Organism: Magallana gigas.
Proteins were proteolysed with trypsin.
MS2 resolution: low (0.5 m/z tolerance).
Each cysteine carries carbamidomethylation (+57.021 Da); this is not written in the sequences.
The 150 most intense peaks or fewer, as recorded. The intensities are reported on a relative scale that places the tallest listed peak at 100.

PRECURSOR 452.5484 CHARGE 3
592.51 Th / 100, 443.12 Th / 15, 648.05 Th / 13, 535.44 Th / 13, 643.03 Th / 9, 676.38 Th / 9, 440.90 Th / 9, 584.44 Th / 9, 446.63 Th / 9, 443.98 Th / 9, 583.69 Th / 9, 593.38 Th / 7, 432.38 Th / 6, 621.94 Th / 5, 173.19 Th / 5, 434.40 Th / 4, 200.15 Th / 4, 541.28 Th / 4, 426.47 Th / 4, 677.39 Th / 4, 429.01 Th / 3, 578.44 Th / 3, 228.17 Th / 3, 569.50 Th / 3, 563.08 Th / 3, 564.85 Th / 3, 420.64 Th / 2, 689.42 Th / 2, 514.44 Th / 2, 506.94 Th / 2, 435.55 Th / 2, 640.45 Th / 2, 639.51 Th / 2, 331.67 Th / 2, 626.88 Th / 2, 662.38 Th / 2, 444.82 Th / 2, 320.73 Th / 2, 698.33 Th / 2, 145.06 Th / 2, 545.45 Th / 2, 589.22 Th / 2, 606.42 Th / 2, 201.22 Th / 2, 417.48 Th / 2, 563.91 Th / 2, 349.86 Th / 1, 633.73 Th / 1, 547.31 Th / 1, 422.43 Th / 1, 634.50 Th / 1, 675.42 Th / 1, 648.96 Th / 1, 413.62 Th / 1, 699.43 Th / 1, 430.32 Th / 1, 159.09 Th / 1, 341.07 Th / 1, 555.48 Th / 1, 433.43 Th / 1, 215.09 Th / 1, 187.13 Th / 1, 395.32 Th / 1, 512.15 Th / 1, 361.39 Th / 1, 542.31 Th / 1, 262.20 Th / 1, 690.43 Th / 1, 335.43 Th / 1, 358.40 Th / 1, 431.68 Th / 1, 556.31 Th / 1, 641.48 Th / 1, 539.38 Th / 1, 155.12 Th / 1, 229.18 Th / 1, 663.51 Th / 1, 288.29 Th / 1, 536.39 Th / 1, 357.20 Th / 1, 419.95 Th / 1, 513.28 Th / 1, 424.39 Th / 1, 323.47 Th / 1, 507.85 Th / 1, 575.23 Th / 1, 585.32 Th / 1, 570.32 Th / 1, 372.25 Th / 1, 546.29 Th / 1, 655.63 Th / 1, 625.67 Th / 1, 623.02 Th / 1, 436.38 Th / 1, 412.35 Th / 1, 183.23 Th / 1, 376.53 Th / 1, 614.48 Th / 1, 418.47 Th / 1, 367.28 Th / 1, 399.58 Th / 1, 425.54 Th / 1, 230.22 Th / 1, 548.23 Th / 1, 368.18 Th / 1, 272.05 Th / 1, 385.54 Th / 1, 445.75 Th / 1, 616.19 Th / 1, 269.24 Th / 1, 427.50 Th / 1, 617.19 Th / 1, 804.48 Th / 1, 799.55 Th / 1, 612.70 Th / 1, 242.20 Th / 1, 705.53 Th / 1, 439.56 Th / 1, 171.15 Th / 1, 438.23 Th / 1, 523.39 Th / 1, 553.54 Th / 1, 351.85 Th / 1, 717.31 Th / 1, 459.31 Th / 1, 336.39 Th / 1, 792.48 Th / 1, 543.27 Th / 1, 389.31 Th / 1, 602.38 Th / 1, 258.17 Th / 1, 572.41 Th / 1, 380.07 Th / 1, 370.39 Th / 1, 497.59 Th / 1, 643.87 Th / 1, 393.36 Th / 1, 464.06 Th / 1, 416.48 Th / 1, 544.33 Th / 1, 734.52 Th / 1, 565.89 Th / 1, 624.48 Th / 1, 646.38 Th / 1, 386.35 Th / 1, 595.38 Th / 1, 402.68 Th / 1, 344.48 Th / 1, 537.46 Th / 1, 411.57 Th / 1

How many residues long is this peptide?
Its length is 13 residues.

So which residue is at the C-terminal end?
Lysine, i.e. K.

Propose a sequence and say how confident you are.
#1 ATNGDAWVEAHGK [0.99]

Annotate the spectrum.
173.19 = b(2) | 429.01 = y(12)³⁺ | 446.63 = p-H2O³⁺ | 506.94 = y(9)²⁺ | 535.44 = y(10)²⁺ | 541.28 = y(5) | 542.31 = y(5) isotope | 583.69 = y(11)-H2O²⁺ or y(11)-NH3²⁺ | 592.51 = y(11)²⁺ | 643.03 = y(12)²⁺